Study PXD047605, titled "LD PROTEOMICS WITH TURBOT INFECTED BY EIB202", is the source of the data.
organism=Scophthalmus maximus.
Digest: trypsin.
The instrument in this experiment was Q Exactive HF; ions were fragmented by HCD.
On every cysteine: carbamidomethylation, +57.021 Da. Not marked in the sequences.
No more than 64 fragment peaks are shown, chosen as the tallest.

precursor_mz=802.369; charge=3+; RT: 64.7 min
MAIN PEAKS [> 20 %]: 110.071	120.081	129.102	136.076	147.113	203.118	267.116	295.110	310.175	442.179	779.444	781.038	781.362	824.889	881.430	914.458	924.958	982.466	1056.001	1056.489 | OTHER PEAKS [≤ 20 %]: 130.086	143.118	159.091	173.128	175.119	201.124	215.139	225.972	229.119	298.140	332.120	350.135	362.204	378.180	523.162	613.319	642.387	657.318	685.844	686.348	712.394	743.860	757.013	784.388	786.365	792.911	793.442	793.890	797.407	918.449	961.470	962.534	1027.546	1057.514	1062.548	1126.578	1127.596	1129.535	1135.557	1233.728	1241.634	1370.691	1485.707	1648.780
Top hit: M(+15.99)FFDSLYDEDVIKEEAFYK (prob. 99%)
Calculated mass: 2404.0821 Da
Bond coverage: 15 of 18
Peak annotations: y1 at 147.11, y2 at 310.18, y5 at 657.32, y6 at 786.37, y7 at 914.46, y8 at 1027.55, y10 at 1241.63, y11 at 1370.69, y11(2+) at 685.84, y12 at 1485.71, y13 at 1648.78, y13(2+) at 824.89, y14(2+) at 881.43, y15(2+) at 924.96, y16(2+) at 982.47, y17(2+) at 1056.00, y18(2+) at 1129.54, b2 at 295.11, b3 at 442.18, y1-H2O at 129.10, y1-NH3 at 130.09, b3-CH4SO at 378.18, a2 at 267.12, precursor-CH4SO(3+) at 781.04, internal SL-CO at 173.13, internal SL at 201.12, internal FDS at 350.14, internal YDED at 523.16, F immonium at 120.08, Y immonium at 136.08, y11(2+) M+1 at 686.35